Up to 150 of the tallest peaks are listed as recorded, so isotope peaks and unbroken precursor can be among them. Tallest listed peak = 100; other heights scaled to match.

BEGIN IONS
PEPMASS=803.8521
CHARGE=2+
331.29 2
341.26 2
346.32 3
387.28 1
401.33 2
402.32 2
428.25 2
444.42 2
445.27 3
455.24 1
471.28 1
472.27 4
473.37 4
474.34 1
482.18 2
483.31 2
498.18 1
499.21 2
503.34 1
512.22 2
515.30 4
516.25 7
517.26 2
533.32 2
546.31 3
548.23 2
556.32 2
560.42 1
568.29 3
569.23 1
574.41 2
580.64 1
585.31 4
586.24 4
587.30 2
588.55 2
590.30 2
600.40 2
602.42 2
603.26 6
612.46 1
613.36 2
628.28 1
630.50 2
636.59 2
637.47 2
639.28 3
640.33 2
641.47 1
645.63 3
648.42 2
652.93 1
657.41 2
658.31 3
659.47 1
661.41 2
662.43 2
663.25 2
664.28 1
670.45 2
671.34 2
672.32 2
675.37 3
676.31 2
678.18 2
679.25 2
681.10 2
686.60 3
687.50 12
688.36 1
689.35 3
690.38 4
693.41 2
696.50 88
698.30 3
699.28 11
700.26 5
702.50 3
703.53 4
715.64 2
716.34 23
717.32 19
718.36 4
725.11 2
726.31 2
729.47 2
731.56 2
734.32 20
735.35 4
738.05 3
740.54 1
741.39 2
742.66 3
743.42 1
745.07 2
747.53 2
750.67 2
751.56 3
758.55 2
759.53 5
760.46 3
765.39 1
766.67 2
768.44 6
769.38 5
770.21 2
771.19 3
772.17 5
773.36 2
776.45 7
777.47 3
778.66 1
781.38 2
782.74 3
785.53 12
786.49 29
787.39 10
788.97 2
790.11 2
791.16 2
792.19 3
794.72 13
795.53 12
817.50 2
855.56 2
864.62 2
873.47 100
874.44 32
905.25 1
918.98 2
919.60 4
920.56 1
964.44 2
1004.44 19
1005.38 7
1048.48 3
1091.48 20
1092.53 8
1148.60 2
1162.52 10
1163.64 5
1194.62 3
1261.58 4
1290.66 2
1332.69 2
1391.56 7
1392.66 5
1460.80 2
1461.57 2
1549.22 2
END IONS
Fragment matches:
ion	m/z
y3	346.32
y6	661.41
y7	776.45
y8	873.47
y9	1004.44
y10	1091.48
y12	1290.66
b5	516.25
b6	603.26
b7	734.32
b12	1261.58
b5-NH3	499.21
b6-H2O	585.31
b7-H2O	716.34
y11 or b11	1162.52
p-H2O++	794.72
b5 M+1	517.26
b7 M+1	735.35
y7 M+1	777.47
y8 M+1	874.44
y9 M+1	1005.38
y10 M+1	1092.53
Interpretation: NSDQASMPDDTVAQK
Est. probability: 99%
Modifications: none | Precursor mass error: -2.7 ppm | Explained intensity: 39% | From protein: Myosin heavy chain, non-muscle (CGI_10008717, K1QXX7) | Protein's organism: Magallana gigas | Precursor neutral mass: 1605.690 Da

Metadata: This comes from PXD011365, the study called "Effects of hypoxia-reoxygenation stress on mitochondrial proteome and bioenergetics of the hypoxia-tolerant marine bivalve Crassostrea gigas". The biological material was derived from Magallana gigas. Proteins were cut into peptides with trypsin. Low-resolution MS/MS; allow 0.5 m/z on fragment masses.